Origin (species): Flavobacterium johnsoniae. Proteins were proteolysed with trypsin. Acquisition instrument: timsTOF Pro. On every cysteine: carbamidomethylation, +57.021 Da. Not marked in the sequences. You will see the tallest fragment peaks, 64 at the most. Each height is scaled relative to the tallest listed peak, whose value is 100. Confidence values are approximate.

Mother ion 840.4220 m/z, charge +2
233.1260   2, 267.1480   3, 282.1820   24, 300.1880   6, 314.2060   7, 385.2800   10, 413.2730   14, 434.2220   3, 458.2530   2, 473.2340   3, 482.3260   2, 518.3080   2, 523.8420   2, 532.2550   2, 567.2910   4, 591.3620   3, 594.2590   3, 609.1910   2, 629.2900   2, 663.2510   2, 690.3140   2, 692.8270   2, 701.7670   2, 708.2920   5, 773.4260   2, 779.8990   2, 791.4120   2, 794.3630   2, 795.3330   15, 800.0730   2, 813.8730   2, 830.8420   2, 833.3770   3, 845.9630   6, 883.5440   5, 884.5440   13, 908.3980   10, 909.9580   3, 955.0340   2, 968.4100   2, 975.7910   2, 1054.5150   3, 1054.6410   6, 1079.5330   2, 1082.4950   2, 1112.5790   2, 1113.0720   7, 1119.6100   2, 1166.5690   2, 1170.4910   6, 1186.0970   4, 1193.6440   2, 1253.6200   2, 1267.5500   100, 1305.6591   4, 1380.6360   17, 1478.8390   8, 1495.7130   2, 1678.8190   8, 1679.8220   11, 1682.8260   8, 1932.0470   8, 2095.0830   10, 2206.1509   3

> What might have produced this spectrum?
{"VSLIPDFISNCGMAR": "99%"}

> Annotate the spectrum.
282.18,b3-H2O
300.19,b3
314.21,internal SLI
385.28,a4
413.27,b4
434.22,y4
473.23,internal IPDF
594.26,y5
708.29,y6
795.33,y7
908.40,y8
1170.49,y10
1267.55,y11
1380.64,y12
1679.82,precursor

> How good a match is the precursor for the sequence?
m/z (calc) = 840.4158; error = +7.3 ppm.